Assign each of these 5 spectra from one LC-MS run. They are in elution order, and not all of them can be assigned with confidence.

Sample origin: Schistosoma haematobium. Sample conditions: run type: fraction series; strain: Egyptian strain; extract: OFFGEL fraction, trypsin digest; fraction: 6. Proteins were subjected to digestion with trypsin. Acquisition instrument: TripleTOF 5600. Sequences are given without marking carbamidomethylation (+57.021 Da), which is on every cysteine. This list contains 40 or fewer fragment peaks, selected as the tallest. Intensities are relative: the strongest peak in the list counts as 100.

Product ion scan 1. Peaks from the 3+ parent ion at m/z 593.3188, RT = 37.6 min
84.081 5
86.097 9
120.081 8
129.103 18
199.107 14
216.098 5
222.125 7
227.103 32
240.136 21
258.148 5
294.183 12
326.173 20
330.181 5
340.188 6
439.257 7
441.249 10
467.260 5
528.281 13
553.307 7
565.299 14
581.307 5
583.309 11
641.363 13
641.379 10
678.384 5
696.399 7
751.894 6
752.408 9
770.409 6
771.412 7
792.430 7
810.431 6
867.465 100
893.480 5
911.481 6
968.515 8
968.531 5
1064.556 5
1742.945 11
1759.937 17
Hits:
1. EKPEVLNTPELSFFK - high
Chemical formula: C83H128N18O25
Cleavages seen: 10 of 14
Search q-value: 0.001
Observed mass: 1776.935 Da
Interpreted peaks:
mz,ion
84.081,immonium K-NH3
86.097,immonium L/I
120.081,immonium F
129.103,y1-H2O
199.107,int(TP)
216.098,int(NT)
227.103,int(PE)
240.136,b2-H2O
258.148,b2
294.183,y2
326.173,int(PEV)
340.188,b6-NH3++
439.257,int(PEVL)
441.249,y3
528.281,y4
565.299,b5-H2O
583.309,b5
641.363,y5
678.384,b6-H2O
696.399,b6
751.894,y13-H2O++
752.408,y6-H2O
770.409,y6
792.430,b7-H2O
810.431,b7
867.465,y7
893.480,b8-H2O
911.481,b8
968.515,y8
1064.556,y9-H2O

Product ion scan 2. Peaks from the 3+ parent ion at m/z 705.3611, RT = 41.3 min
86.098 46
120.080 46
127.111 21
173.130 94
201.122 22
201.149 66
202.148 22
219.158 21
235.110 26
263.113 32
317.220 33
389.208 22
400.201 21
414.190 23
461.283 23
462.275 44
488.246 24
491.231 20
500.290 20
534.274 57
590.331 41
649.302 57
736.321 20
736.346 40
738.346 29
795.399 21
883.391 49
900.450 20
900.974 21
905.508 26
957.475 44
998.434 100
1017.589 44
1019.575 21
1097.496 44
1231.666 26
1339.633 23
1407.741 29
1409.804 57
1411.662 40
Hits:
1. SLNPLHIEIVDFSDGCGLK - high
Chemical formula: C93H148N24O30S
Cleavages seen: 11 of 18
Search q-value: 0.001
Observed mass: 2113.061 Da
Interpreted peaks:
mz,ion
86.098,immonium L/I
120.080,immonium F
173.130,a2
201.122,b2
235.110,int(FS)
317.220,y3
461.283,int(PLHI)
500.290,b9-H2O++
534.274,y5
590.331,int(PLHIE)
649.302,y6
736.321,y7
795.399,y14++
883.391,y8
900.450,y16++
957.475,y17++
998.434,y9
1017.589,b9
1097.496,y10
1231.666,b11
1339.633,y12

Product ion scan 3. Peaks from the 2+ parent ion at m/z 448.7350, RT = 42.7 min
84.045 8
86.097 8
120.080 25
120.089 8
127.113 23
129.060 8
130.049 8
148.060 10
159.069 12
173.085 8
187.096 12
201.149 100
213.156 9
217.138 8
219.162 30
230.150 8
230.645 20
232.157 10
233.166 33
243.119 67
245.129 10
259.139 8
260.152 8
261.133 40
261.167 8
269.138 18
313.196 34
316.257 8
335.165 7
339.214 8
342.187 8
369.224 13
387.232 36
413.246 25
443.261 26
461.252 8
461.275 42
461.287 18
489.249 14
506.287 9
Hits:
1. FLM[+15.9949]SNLR - very low
2. FKDPFSR - very low
Another sequence also explains some of the peaks.
Observed mass: 895.455 Da
Interpreted peaks (first sequence):
mz,ion
86.097,immonium L/I
120.080,immonium F
233.166,a2
261.167,b2

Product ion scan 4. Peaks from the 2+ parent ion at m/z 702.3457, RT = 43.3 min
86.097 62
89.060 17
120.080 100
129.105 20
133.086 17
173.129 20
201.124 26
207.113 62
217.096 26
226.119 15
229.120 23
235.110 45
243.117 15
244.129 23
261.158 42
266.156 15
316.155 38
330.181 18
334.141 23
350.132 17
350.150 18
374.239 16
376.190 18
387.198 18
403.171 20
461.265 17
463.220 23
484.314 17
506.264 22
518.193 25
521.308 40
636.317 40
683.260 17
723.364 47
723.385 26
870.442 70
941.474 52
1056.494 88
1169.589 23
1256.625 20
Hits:
1. FSLDAFSDFLNK - high
Chemical formula: C66H94N14O20
Cleavages seen: 10 of 11
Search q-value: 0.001
Observed mass: 1402.677 Da
Interpreted peaks:
mz,ion
86.097,immonium L/I
120.080,immonium F
129.105,y1-H2O
173.129,int(SL-CO)
201.124,int(SL)
207.113,a2
217.096,b2-H2O
229.120,int(LD)
235.110,b2
244.129,y2-NH3
261.158,y2
316.155,int(SLD)
330.181,b3-H2O
334.141,int(DAF)
350.132,int(FSD)
374.239,y3
376.190,int(DFL)
463.220,b4
521.308,y4
636.317,y5
723.364,y6
870.442,y7
941.474,y8
1056.494,y9
1169.589,y10
1256.625,y11

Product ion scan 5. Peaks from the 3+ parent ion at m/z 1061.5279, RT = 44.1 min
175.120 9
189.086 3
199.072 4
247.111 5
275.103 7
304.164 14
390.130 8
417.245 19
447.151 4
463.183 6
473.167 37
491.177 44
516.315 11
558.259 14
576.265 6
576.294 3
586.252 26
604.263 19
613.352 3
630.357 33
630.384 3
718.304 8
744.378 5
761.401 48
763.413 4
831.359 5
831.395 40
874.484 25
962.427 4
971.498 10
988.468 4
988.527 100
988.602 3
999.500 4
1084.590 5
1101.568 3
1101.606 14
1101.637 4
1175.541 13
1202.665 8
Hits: unassigned
Observed mass: 3181.562 Da